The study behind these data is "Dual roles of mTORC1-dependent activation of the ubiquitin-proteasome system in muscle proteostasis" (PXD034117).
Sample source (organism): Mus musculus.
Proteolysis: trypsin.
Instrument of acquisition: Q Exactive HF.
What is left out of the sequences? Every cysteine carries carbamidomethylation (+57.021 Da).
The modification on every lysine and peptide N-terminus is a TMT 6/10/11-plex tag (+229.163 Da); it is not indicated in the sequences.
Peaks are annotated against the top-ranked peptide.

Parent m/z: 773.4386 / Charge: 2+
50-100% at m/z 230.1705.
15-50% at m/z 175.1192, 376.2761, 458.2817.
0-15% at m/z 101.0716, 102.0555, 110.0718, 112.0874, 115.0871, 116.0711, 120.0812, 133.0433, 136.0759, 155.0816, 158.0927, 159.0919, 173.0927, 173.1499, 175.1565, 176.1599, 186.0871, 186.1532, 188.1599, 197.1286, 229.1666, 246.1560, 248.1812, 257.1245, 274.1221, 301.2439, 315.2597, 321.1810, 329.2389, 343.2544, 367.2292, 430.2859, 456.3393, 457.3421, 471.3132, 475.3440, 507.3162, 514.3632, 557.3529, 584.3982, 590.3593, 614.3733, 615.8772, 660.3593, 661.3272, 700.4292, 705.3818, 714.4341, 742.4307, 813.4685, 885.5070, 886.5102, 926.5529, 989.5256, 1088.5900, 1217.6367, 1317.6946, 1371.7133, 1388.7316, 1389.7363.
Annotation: intact tag 230.1705 | y1 175.1192 | b2 458.2817 | a1 301.2439 | b1 329.2389 | b6 813.4685 | b5 742.4307 | y1-NH3 158.0927 | immonium Q 101.0716 | b3 557.3529 | immonium C(cam) 133.0433 | b7 926.5529 | a2 430.2859 | y10 1088.5900 | y9 989.5256 | y11 1217.6367 | immonium R-NH3 112.0874 | immonium E 102.0555 | b4 614.3733 | y2 246.1560 | a5 714.4341 | int(GQA) 257.1245
Best candidate: VEVGQALCLTAR, probability 99%
Formula: C63[13C]4H117N18[15N]O20S | Bond coverage: 9 of 11 | Protein match: Myosin light chain kinase 2, skeletal/cardiac muscle (Mylk2, Q8VCR8) | Position in protein: 255-266 | Measured neutral mass: 1544.863 Da
Probable second peptide in the scan: LQIWDTAGQER (2+, m/z 773.42): b2 471.3132 | b3 584.3982 | y6 661.3272 | b5 885.5070 | b10 1371.7133